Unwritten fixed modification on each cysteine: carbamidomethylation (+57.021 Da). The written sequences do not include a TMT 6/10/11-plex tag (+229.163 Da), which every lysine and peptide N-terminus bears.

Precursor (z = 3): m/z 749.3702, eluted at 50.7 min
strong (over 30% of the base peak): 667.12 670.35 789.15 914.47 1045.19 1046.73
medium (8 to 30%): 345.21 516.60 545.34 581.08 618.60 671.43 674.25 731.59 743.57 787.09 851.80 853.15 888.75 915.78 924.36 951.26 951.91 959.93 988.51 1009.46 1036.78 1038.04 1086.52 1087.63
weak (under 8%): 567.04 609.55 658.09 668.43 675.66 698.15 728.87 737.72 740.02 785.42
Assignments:
670.35: y8
785.42: y9
914.47: y10
1086.52: y12
787.09: y14 2+
851.80: y15 2+
951.91: y17 2+
345.21: b1
545.34: b3
674.25: b4
516.60: b5 2+
581.08: b6 2+
609.55: b7 2+
667.12: b8 2+
731.59: b9 2+
789.15: b10 2+
853.15: b12 2+
888.75: b13 2+
924.36: b14 2+
959.93: b15 2+
1036.78: b17 2+
743.57: precursor-H2O 3+
671.43: y8 13C
Proposed peptide: DAEEKEGDEDGAAAAGPR, confident, 99%
Mods: only the fixed ones; Mass error: +1.0 ppm; Share of listed intensity explained: 68%; Bond coverage: 14 of 17; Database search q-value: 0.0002; Species: Paratrimastix pyriformis; Order not fixed by the main ion series: A2-E3, G11-A12, G16-P17

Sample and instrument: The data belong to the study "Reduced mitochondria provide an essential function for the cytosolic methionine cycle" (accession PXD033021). Sample from Paratrimastix pyriformis. Sample details: material: cells; tmt channels: differential centrifugation subcellular fractions (LOPIT). The proteins underwent trypsin digestion. Instrument used: Orbitrap Fusion. Fragmentation used: CID. MS2 resolution: low (0.5 m/z tolerance).